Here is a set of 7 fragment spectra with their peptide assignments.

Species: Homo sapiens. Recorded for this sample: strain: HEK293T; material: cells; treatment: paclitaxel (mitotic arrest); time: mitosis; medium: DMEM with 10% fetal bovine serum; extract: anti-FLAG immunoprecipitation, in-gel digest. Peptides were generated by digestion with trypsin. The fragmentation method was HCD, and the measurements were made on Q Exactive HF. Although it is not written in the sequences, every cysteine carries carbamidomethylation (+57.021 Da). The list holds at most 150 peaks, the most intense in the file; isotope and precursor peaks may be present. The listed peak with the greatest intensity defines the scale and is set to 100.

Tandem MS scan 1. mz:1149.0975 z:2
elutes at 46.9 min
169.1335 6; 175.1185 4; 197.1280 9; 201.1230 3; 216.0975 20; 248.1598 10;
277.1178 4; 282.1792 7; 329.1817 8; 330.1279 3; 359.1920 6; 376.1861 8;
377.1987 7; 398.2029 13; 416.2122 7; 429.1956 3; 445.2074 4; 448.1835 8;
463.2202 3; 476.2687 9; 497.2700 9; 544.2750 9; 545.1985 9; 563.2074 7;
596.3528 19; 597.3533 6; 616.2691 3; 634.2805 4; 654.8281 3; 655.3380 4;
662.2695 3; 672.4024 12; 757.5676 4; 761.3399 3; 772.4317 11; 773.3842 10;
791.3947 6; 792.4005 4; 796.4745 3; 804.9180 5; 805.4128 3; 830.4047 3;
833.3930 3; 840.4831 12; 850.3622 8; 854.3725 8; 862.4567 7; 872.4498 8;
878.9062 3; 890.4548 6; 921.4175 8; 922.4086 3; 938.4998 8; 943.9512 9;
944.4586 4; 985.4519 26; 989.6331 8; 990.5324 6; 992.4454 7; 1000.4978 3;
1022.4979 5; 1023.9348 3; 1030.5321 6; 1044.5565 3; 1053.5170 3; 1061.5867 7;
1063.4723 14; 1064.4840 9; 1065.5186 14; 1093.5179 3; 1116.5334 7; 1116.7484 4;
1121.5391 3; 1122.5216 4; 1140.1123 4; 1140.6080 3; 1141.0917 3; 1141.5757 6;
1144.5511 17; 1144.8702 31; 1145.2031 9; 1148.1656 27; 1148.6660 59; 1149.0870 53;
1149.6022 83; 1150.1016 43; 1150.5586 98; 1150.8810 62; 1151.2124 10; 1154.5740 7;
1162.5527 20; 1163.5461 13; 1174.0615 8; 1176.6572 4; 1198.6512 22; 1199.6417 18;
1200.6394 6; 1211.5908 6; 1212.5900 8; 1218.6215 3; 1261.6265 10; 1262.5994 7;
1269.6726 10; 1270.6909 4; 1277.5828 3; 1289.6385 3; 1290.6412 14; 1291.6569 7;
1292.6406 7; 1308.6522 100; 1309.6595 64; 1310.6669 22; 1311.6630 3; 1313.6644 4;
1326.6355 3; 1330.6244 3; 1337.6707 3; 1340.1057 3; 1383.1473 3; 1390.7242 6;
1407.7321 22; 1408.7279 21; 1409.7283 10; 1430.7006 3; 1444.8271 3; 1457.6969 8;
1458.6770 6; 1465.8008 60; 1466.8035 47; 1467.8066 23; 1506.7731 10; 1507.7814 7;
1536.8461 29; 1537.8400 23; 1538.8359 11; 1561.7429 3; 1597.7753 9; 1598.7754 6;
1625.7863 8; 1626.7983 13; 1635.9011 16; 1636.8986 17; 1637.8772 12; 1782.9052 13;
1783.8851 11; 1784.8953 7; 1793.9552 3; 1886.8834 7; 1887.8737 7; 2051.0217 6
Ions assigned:
596.3528 → y_6
938.4998 → y_9
1053.5170 → y_10
1154.5740 → y_11
1211.5908 → y_12
1308.6522 → y_13
654.8281 → y_13++
1407.7321 → y_14
1506.7731 → y_15
1782.9052 → y_17
216.0975 → b_2
329.1817 → b_3
416.2122 → b_4
791.3947 → b_7
890.4548 → b_8
1290.6412 → y_13-H2O
398.2029 → b_4-H2O
497.2700 → b_5-H2O
773.3842 → b_7-H2O
872.4498 → b_8-H2O
1149.0870 → p++
376.1861 → VFE internal
463.2202 → SVFE internal
597.3533 → y_6 iso1
792.4005 → b_7 iso1
1212.5900 → y_12 iso1
1309.6595 → y_13 iso1
1310.6669 → y_13 iso2
1311.6630 → y_13 iso3
1408.7279 → y_14 iso1
1409.7283 → y_14 iso2
1507.7814 → y_15 iso1
Candidate: SQLSVFEVVPGTDQVDHAAAVK
How sure: 0.99

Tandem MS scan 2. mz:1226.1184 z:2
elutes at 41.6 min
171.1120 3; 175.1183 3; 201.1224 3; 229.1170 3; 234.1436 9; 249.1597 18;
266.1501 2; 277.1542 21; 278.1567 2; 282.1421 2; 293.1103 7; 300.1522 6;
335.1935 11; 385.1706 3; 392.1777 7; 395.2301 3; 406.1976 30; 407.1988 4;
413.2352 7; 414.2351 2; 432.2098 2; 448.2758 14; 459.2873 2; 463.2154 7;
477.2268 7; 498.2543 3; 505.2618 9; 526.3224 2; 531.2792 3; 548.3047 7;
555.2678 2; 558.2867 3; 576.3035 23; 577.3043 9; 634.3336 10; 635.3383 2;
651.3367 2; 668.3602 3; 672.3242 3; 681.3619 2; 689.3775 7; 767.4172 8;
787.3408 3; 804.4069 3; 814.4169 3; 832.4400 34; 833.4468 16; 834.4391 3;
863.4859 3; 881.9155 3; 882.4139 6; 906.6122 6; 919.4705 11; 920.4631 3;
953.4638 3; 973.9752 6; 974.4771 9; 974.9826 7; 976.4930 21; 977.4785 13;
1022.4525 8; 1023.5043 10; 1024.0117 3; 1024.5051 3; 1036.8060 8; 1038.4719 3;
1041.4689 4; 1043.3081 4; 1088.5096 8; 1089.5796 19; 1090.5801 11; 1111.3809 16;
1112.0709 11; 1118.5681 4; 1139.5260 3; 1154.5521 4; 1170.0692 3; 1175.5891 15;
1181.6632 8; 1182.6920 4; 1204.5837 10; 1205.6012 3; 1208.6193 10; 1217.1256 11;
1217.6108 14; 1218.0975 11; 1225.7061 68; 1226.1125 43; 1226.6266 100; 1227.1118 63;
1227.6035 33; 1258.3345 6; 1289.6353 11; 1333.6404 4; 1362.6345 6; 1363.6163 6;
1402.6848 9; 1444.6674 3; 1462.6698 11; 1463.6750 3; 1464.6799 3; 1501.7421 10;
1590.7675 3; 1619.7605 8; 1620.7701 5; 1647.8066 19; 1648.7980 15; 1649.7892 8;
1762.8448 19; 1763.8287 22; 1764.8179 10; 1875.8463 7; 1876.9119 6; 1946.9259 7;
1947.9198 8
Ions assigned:
234.1436 → y_2
335.1935 → y_3
448.2758 → y_4
634.3336 → y_6
832.4400 → y_8
919.4705 → y_9
976.4930 → y_10
1089.5796 → y_11
1204.5837 → y_12
1333.6404 → y_13
1462.6698 → y_14
1590.7675 → y_15
1647.8066 → y_16
1762.8448 → y_17
881.9155 → y_17++
1946.9259 → y_19
973.9752 → y_19++
1023.5043 → y_20++
277.1542 → b_2
406.1976 → b_3
505.2618 → b_4
576.3035 → b_5
689.3775 → b_6
804.4069 → b_7
1118.5681 → b_10
1362.6345 → b_12
1619.7605 → b_15
814.4169 → y_8-H2O
1444.6674 → y_14-H2O
558.2867 → b_5-H2O
249.1597 → a_2
548.3047 → a_5
1217.1256 → p-H2O++
1217.6108 → p-NH3++
171.1120 → VA internal
201.1224 → EV-CO internal
229.1170 → EV internal
282.1421 → EVA-H2O internal
293.1103 → YE internal
300.1522 → EVA internal
385.1706 → PTGE internal
392.1777 → YEV internal
413.2352 → EVAI internal
414.2351 → IDGK internal
463.2154 → YEVA internal
498.2543 → PTGEL internal
278.1567 → b_2 iso1
407.1988 → b_3 iso1
577.3043 → b_5 iso1
635.3383 → y_6 iso1
833.4468 → y_8 iso1
974.4771 → y_19++ iso1
974.9826 → y_19++ iso2
1024.0117 → y_20++ iso1
1024.5051 → y_20++ iso2
1090.5801 → y_11 iso1
1463.6750 → y_14 iso1
1464.6799 → y_14 iso2
1620.7701 → b_15 iso1
1648.7980 → y_16 iso1
1649.7892 → y_16 iso2
1947.9198 → y_19 iso1
Candidate: LYEVAIDGKEEDLGSPTGELTSK
How sure: 0.99

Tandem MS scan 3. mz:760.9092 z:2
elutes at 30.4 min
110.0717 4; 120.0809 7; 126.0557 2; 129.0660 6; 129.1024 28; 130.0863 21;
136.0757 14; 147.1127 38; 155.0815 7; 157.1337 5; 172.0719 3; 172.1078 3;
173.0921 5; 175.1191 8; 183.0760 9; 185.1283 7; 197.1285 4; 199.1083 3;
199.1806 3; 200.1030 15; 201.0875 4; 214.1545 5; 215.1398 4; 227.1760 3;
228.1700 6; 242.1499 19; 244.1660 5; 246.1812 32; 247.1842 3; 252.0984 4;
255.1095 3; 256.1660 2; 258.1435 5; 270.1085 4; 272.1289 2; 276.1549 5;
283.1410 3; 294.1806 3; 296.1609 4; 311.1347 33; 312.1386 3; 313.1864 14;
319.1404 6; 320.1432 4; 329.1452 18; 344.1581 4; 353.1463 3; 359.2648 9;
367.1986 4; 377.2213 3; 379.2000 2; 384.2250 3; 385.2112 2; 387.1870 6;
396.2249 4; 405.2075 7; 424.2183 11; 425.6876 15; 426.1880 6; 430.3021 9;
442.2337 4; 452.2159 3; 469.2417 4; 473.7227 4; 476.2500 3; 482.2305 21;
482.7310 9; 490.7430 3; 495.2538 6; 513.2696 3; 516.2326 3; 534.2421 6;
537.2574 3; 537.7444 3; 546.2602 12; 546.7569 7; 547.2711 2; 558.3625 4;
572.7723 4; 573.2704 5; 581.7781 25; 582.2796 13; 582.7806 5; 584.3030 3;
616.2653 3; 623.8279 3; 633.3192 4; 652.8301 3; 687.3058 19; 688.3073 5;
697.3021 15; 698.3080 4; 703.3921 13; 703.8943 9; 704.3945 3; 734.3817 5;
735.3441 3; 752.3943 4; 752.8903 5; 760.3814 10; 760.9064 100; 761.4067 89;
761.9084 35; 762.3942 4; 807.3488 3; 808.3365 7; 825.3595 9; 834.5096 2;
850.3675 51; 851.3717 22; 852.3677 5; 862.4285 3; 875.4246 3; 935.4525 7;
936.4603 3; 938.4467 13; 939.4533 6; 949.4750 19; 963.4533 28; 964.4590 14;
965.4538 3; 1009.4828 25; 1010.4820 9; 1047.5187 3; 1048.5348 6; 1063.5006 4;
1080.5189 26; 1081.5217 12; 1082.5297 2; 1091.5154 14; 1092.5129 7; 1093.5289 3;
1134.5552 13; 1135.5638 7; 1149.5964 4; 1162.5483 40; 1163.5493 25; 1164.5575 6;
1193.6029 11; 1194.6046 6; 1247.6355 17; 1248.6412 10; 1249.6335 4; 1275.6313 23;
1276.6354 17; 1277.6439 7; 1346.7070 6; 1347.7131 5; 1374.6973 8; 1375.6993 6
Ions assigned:
147.1127 → y_1
246.1812 → y_2
359.2648 → y_3
430.3021 → y_4
558.3625 → y_5
834.5096 → y_7
703.3921 → y_12++
616.2653 → b_5
687.3058 → b_6
344.1581 → b_6++
850.3675 → b_7
425.6876 → b_7++
963.4533 → b_8
482.2305 → b_8++
1091.5154 → b_9
546.2602 → b_9++
1162.5483 → b_10
581.7781 → b_10++
1275.6313 → b_11
1374.6973 → b_12
129.1024 → y_1-H2O
130.0863 → y_1-NH3
228.1700 → y_2-H2O
255.1095 → b_2-NH3
537.2574 → b_9-H2O++
537.7444 → b_9-NH3++
572.7723 → b_10-H2O++
573.2704 → b_10-NH3++
935.4525 → a_8
1134.5552 → a_10
1247.6355 → a_11
1346.7070 → a_12
752.3943 → p-NH3++
760.9064 → p++
155.0815 → TA-H2O internal
157.1337 → AI-CO internal
172.1078 → QA-CO internal
173.0921 → TA internal
185.1283 → AI internal
200.1030 → QA internal
214.1545 → IQ-CO internal
242.1499 → IQ internal
313.1864 → IQA internal
476.2500 → AYIQ internal
136.0757 → imm(Y)
247.1842 → y_2 iso1
426.1880 → b_7++ iso1
482.7310 → b_8++ iso1
546.7569 → b_9++ iso1
582.2796 → b_10++ iso1
582.7806 → b_10++ iso2
688.3073 → b_6 iso1
703.8943 → y_12++ iso1
704.3945 → y_12++ iso2
752.8903 → p-NH3++ iso1
761.4067 → p++ iso1
761.9084 → p++ iso2
851.3717 → b_7 iso1
852.3677 → b_7 iso2
936.4603 → a_8 iso1
964.4590 → b_8 iso1
965.4538 → b_8 iso2
1092.5129 → b_9 iso1
1135.5638 → a_10 iso1
1163.5493 → b_10 iso1
1164.5575 → b_10 iso2
1248.6412 → a_11 iso1
1276.6354 → b_11 iso1
1277.6439 → b_11 iso2
1347.7131 → a_12 iso1
1375.6993 → b_12 iso1
Candidate: DRENTAYIQAIVK
How sure: 0.99

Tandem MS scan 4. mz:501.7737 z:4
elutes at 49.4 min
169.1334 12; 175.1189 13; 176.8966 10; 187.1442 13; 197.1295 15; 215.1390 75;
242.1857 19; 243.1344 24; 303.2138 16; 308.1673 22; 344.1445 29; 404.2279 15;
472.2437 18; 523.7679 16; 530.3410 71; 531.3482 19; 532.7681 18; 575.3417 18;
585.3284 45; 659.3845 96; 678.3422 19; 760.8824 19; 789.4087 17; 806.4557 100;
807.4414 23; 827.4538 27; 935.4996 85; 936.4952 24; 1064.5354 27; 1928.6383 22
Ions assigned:
303.2138 → y_2
530.3410 → y_4
659.3845 → y_5
806.4557 → y_6
935.4996 → y_7
1064.5354 → y_8
532.7681 → y_8++
760.8824 → y_12++
243.1344 → b_2
827.4538 → b_7
523.7679 → y_8-H2O++
215.1390 → a_2
242.1857 → LK internal
344.1445 → LDD internal
472.2437 → KLDD internal
531.3482 → y_4 iso1
936.4952 → y_7 iso1
Candidate: LELKLDDIEEFENIRK
How sure: 0.99

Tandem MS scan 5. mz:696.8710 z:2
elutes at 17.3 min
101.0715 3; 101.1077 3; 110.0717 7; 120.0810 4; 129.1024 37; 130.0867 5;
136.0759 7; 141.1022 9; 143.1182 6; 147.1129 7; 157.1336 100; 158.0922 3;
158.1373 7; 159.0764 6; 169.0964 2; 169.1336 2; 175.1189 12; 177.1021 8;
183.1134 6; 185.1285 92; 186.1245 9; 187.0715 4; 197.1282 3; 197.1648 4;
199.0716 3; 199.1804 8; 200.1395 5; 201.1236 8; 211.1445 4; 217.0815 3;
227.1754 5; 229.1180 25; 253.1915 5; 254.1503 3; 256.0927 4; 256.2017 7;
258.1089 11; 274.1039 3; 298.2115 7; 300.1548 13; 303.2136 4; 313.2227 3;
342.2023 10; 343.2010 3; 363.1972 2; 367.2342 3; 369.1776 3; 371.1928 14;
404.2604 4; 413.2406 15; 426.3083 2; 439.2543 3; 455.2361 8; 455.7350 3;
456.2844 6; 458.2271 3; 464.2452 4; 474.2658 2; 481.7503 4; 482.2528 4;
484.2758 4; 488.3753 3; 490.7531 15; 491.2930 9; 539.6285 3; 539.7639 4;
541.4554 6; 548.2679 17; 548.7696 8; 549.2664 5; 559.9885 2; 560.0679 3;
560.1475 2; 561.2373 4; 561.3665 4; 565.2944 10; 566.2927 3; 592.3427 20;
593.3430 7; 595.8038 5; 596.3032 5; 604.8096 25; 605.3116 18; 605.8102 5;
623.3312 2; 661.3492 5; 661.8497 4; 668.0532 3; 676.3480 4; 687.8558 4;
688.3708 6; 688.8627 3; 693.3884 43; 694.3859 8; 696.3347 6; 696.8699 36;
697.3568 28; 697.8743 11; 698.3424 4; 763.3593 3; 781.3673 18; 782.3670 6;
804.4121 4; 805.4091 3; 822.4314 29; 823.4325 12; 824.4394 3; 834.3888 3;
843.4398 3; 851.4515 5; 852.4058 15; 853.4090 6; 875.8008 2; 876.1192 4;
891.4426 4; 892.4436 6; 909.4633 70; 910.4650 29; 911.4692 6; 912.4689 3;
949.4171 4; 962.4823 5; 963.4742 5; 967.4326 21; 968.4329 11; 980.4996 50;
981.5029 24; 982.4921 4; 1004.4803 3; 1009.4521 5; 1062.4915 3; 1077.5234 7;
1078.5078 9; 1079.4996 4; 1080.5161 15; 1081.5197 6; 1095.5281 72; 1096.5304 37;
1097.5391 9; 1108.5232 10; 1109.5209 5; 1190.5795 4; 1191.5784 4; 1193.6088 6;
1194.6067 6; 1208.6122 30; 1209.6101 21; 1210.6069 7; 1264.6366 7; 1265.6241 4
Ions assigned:
147.1129 → y_1
303.2136 → y_2
404.2604 → y_3
491.2930 → y_4
592.3427 → y_5
693.3884 → y_6
822.4314 → y_7
909.4633 → y_8
455.2361 → y_8++
980.4996 → y_9
490.7531 → y_9++
1095.5281 → y_10
548.2679 → y_10++
1208.6122 → y_11
604.8096 → y_11++
661.3492 → y_12++
185.1285 → b_2
298.2115 → b_3
413.2406 → b_4
484.2758 → b_5
129.1024 → y_1-H2O
130.0867 → y_1-NH3
474.2658 → y_4-NH3
892.4436 → y_8-NH3
962.4823 → y_9-H2O
481.7503 → y_9-H2O++
1077.5234 → y_10-H2O
1078.5078 → y_10-NH3
595.8038 → y_11-H2O++
157.1336 → a_2
456.2844 → a_5
696.8699 → p++
159.0764 → AS internal
187.0715 → DA internal
199.0716 → SE-H2O internal
199.1804 → LL-CO internal
201.1236 → LD-CO internal
217.0815 → SE internal
227.1754 → LL internal
229.1180 → LD internal
256.0927 → DAS-H2O internal
274.1039 → DAS internal
300.1548 → LDA internal
342.2023 → LLD internal
101.1077 → imm(K)
158.1373 → a_2 iso1
455.7350 → y_8++ iso1
482.2528 → y_9-H2O++ iso1
548.7696 → y_10++ iso1
549.2664 → y_10++ iso2
593.3430 → y_5 iso1
596.3032 → y_11-H2O++ iso1
605.3116 → y_11++ iso1
605.8102 → y_11++ iso2
661.8497 → y_12++ iso1
694.3859 → y_6 iso1
823.4325 → y_7 iso1
824.4394 → y_7 iso2
910.4650 → y_8 iso1
911.4692 → y_8 iso2
912.4689 → y_8 iso3
981.5029 → y_9 iso1
1096.5304 → y_10 iso1
1097.5391 → y_10 iso2
1209.6101 → y_11 iso1
1210.6069 → y_11 iso2
Candidate: ALLDASETTSTRK
How sure: 0.99

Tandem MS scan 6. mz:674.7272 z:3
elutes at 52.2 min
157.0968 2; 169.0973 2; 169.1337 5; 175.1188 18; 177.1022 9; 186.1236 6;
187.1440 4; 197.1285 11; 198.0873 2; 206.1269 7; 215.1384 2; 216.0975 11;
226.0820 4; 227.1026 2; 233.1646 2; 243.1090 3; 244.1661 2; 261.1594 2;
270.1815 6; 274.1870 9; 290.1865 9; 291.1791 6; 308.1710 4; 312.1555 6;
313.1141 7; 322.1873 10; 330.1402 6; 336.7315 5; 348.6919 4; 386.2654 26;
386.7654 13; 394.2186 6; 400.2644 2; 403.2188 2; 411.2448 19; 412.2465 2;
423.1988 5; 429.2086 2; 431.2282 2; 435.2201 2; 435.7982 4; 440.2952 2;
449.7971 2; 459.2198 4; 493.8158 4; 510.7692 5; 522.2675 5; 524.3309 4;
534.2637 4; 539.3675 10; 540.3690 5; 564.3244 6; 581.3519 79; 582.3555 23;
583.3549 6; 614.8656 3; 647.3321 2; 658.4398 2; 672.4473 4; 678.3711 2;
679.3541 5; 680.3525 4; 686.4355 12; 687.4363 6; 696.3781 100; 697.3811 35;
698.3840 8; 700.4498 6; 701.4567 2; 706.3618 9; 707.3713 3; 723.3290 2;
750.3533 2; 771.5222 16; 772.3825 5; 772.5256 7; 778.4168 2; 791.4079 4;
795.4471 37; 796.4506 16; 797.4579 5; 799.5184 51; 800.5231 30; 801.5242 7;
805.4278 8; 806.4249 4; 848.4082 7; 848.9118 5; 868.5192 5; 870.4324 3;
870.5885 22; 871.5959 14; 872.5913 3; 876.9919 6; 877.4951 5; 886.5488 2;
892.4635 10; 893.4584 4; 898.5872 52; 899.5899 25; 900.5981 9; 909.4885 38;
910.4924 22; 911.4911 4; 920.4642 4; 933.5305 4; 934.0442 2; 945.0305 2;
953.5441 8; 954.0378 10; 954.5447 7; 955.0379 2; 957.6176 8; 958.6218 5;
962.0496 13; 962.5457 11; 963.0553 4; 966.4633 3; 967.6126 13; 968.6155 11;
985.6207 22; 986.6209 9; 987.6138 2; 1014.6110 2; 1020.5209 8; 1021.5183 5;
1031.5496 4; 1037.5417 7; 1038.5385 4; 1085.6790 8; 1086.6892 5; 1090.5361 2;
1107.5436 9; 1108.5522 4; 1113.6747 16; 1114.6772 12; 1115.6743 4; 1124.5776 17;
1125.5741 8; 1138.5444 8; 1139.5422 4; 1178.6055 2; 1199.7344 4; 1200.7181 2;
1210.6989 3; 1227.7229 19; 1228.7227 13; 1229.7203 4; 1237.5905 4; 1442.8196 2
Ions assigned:
175.1188 → y_1
274.1870 → y_2
411.2448 → y_3
206.1269 → y_3++
524.3309 → y_4
581.3519 → y_5
291.1791 → y_5++
696.3781 → y_6
348.6919 → y_6++
795.4471 → y_7
909.4885 → y_8
1037.5417 → y_9
1124.5776 → y_10
876.9919 → y_15++
933.5305 → y_16++
962.0496 → y_17++
157.0968 → b_2
270.1815 → b_3
539.3675 → b_5
686.4355 → b_6
799.5184 → b_7
400.2644 → b_7++
898.5872 → b_8
449.7971 → b_8++
985.6207 → b_9
1113.6747 → b_10
1227.7229 → b_11
394.2186 → y_3-NH3
564.3244 → y_5-NH3
678.3711 → y_6-H2O
679.3541 → y_6-NH3
778.4168 → y_7-NH3
892.4635 → y_8-NH3
1020.5209 → y_9-NH3
510.7692 → y_9-NH3++
1107.5436 → y_10-NH3
953.5441 → y_17-NH3++
967.6126 → b_9-H2O
1210.6989 → b_11-NH3
658.4398 → a_6
771.5222 → a_7
870.5885 → a_8
957.6176 → a_9
1085.6790 → a_10
198.0873 → SQ-H2O internal
216.0975 → SQ internal
233.1646 → FL-CO internal
243.1090 → QN internal
261.1594 → FL internal
308.1710 → GLH internal
330.1402 → SQN internal
423.1988 → DGLH internal
429.2086 → VSQN internal
440.2952 → GLLR internal
412.2465 → y_3 iso1
540.3690 → b_5 iso1
582.3555 → y_5 iso1
583.3549 → y_5 iso2
680.3525 → y_6-NH3 iso1
687.4363 → b_6 iso1
697.3811 → y_6 iso1
698.3840 → y_6 iso2
772.5256 → a_7 iso1
796.4506 → y_7 iso1
797.4579 → y_7 iso2
800.5231 → b_7 iso1
801.5242 → b_7 iso2
871.5959 → a_8 iso1
872.5913 → a_8 iso2
877.4951 → y_15++ iso1
899.5899 → b_8 iso1
900.5981 → b_8 iso2
910.4924 → y_8 iso1
911.4911 → y_8 iso2
954.0378 → y_17-NH3++ iso1
954.5447 → y_17-NH3++ iso2
955.0379 → y_17-NH3++ iso3
958.6218 → a_9 iso1
962.5457 → y_17++ iso1
963.0553 → y_17++ iso2
968.6155 → b_9-H2O iso1
986.6209 → b_9 iso1
1021.5183 → y_9-NH3 iso1
1038.5385 → y_9 iso1
1086.6892 → a_10 iso1
1108.5522 → y_10-NH3 iso1
1114.6772 → b_10 iso1
1115.6743 → b_10 iso2
1125.5741 → y_10 iso1
1228.7227 → b_11 iso1
1229.7203 → b_11 iso2
Candidate: VGLLRFLVSQNVDGLHVR
How sure: 0.99

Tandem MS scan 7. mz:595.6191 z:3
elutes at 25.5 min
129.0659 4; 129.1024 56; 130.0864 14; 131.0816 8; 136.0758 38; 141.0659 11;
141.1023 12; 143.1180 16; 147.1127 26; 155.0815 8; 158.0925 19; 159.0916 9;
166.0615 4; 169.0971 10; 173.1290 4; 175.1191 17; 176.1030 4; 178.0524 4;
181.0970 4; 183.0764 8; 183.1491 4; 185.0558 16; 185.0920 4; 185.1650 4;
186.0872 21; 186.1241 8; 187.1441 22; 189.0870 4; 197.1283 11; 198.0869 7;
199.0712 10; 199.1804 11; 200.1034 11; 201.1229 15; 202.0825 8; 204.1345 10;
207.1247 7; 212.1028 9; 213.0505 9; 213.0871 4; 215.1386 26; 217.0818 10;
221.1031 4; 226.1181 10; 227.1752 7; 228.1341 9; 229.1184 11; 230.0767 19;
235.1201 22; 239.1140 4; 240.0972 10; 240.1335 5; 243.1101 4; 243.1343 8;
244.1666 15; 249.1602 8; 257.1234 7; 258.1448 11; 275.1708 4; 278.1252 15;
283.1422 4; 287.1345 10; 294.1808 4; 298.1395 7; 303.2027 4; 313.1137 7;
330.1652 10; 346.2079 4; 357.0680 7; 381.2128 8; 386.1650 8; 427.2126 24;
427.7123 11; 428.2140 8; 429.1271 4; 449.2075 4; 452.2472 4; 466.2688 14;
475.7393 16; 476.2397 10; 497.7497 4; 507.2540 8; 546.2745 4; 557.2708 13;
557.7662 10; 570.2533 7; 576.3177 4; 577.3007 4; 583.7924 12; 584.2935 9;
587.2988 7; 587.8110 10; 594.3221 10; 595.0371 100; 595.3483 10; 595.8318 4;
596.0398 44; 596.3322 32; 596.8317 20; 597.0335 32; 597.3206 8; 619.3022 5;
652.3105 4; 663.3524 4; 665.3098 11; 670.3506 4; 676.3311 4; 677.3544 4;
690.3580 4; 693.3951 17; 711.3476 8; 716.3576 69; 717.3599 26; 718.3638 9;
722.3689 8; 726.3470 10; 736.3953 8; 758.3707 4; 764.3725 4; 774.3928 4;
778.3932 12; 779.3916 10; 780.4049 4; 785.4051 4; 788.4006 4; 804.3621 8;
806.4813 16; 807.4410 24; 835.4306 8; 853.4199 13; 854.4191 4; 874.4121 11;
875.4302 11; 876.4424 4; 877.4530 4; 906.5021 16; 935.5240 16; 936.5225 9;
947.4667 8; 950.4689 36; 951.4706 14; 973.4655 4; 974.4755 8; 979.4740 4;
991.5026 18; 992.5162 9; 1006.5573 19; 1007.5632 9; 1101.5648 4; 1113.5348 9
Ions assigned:
147.1127 → y_1
619.3022 → y_6
716.3576 → y_7
853.4199 → y_8
427.2126 → y_8++
950.4689 → y_9
475.7393 → y_9++
1113.5348 → y_10
557.2708 → y_10++
670.3506 → y_12++
778.3932 → y_14++
230.0767 → b_2
129.1024 → y_1-H2O
130.0864 → y_1-NH3
258.1448 → y_2-H2O
330.1652 → y_3-NH3
213.0505 → b_2-NH3
313.1137 → b_3-H2O
429.1271 → b_4-NH3
202.0825 → a_2
283.1422 → PNA internal
570.2533 → PNASAE internal
136.0758 → imm(Y)
427.7123 → y_8++ iso1
428.2140 → y_8++ iso2
476.2397 → y_9++ iso1
717.3599 → y_7 iso1
718.3638 → y_7 iso2
854.4191 → y_8 iso1
951.4706 → y_9 iso1
Candidate: DNTDLIYPHPNASAEK
How sure: 0.99